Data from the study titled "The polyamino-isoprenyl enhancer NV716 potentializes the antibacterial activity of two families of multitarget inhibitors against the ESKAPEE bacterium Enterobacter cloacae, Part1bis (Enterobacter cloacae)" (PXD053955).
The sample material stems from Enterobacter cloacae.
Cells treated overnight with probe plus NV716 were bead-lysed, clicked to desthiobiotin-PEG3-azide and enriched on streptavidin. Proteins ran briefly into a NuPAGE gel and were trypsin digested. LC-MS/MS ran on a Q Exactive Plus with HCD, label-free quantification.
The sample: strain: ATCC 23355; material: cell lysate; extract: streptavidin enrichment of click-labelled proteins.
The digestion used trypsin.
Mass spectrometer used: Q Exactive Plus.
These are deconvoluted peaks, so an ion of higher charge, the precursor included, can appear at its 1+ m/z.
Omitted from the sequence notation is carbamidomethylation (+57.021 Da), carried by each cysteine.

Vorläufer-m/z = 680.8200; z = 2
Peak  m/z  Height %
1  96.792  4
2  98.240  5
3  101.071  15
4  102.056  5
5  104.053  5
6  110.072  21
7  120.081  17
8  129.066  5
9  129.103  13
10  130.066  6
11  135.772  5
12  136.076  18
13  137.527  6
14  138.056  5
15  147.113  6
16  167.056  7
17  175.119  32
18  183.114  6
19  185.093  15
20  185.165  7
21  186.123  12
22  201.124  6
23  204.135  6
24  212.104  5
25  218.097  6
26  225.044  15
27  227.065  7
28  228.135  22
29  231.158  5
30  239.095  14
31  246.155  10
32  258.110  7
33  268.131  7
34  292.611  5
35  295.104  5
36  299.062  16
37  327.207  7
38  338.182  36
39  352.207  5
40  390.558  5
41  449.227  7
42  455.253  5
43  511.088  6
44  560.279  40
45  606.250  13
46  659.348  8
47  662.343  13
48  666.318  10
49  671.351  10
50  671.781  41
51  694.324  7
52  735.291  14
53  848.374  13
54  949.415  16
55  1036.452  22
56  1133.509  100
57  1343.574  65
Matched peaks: {"175.119": "y1 +R", "606.250": "y5", "735.291": "y6 +E", "848.374": "y7 +L", "949.415": "y8 +T", "1036.452": "y9 +S", "1133.509": "y10 +P", "228.135": "b2 +LN", "102.056": "E immonium"}
Suggested sequence: LNPSTLENDSDR
Certainty: 0.99
Share of listed intensity explained: 30%; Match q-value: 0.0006; Neutral mass: 1359.625 Da